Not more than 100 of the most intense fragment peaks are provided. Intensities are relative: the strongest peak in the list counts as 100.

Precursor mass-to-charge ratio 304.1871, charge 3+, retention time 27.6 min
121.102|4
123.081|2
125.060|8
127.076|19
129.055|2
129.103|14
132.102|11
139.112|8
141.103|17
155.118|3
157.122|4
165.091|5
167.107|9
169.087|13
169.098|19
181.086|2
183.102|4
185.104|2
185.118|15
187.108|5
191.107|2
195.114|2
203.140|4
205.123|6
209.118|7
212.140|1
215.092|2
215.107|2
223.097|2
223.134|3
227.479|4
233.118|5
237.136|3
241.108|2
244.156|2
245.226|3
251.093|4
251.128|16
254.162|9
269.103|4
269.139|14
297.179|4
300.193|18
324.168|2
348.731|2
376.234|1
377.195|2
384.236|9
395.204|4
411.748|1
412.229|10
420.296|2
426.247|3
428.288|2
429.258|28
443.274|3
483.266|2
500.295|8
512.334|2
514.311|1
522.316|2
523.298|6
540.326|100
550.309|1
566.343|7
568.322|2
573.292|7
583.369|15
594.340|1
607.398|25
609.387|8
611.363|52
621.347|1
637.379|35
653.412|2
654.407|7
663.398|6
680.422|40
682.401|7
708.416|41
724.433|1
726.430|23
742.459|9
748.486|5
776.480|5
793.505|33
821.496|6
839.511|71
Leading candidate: APRSAKPAL
How sure: secure
Could also be: -
Calculated mass: 909.5396 Da
Mass error: -0.1 ppm
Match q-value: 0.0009
Fragment ions:
540.326: internal-PRSAK
839.511: y8
611.363: b6
708.416: b7
680.422: a7
637.379: internal-PRSAKP
169.098: b2
300.193: y3
141.103: a2
583.369: a6
132.102: y1
412.229: b4
742.459: y7
384.236: a4
821.496: y8-H2O
203.140: y2
297.179: b6-H2O++
395.204: b4-NH3
443.274: internal-RSAK
483.266: b5
428.288: y4
411.748: y8-NH3++
594.340: b6-NH3

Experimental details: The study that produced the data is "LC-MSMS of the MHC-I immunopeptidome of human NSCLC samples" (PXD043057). Species sampled: Homo sapiens. The sample: material: lung tumor tissue; clinical group: non-small cell lung carcinoma; extract: MHC class I immunoprecipitation (W6/32), eluted peptides. The peptides were measured without protease digestion. Instrument of acquisition: orbitrap.